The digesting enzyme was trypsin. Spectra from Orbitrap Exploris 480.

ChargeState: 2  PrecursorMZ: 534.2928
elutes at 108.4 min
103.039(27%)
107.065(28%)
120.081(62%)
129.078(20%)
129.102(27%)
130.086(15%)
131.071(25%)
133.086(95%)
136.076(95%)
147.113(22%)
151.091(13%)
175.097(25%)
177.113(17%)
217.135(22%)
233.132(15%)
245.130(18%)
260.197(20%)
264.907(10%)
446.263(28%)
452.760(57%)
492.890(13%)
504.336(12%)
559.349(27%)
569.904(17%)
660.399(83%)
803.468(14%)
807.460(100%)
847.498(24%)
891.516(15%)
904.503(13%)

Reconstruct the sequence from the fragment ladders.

Neutral mass 1066.571 Da (precursor m/z 534.2928, 2+).

y-ion series, C-terminus onward, starting at 19.018 (water plus a proton):
y1 147.113: +128.095 = K
y2 260.197: +113.084 = L/I
y ion 446.263: +186.066 = possibly W, or A + D, or E + G
y ion 559.349: +113.086 = L/I
y ion 660.399: +101.050 = T
y ion 807.460: +147.061 = F
y ion 904.503: +97.043 = P
Delta mass, final y ion to intact peptide (MH+): 163.08 = Y

Reading, N- to C-terminus: YPFTL(186.066 Da)LK (unresolved stretches are given as masses). Leu and Ile weigh the same, so both are written L.

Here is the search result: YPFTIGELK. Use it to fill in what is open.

- GE: calculated 186.064, observed 186.066
Its calculated mass is 1066.570 Da, and the precursor gives 1066.571.

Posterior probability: 99%
Ion assignments:
* 147.113 = y1+ +K
* 260.197 = y2+ +L
* 446.263 = y4+ +GE
* 559.349 = y5+ +I
* 660.399 = y6+ +T
* 807.460 = y7+ +F
* 904.503 = y8+ +P
* 452.760 = y8++
* 129.102 = y1-H2O+
* 130.086 = y1-NH3+
* 233.132 = a2+
* 217.135 = int(PF-CO)
* 245.130 = int(PF)
* 120.081 = immonium F
* 136.076 = immonium Y